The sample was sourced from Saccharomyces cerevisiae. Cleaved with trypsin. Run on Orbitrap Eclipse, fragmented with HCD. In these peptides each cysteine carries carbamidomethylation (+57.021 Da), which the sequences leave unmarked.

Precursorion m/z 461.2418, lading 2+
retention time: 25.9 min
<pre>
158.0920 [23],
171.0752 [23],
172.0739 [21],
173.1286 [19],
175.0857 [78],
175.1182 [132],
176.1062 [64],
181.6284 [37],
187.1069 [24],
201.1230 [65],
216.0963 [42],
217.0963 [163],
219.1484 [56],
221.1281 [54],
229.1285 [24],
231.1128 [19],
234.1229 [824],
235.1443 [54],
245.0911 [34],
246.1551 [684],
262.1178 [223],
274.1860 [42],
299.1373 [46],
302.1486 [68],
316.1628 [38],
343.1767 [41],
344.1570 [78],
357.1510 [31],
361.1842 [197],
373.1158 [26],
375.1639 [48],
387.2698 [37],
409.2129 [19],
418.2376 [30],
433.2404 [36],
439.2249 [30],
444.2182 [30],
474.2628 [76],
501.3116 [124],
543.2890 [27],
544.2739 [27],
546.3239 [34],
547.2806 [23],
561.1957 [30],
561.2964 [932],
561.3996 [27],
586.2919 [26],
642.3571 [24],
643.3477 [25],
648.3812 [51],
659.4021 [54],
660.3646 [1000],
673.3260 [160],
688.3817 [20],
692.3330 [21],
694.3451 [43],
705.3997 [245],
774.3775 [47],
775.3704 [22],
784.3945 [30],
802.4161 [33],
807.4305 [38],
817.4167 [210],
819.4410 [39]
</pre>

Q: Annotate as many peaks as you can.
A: 175.1182 y1 +R | 246.1551 y2 +A | 474.2628 y4 +ID | 660.3646 y6 +VS | 807.4305 y7 +F | 262.1178 b2 +NF | 361.1842 b3 +V | 561.2964 b5 +SI | 158.0920 y1-NH3 | 229.1285 y2-NH3 | 642.3571 y6-H2O | 245.0911 b2-NH3 | 343.1767 b3-H2O | 344.1570 b3-NH3 | 543.2890 b5-H2O | 544.2739 b5-NH3 | 234.1229 a2 | 173.1286 int(SI-CO) | 187.1069 int(VS) | 201.1230 int(SI)

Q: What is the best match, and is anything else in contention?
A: NFVSIDAR (confident, 99%)

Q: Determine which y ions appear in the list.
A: y1, y2, y4, y6 and y7.

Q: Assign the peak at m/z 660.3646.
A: m/z 660.3646 = y6; the last 6 residues (VSIDAR), charge 1+.

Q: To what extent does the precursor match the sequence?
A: Compared with the calculated m/z (461.2431), the error amounts to -2.7 ppm.

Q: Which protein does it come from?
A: Protein disulfide-isomerase (PDI1, P17967), residues 289 to 296.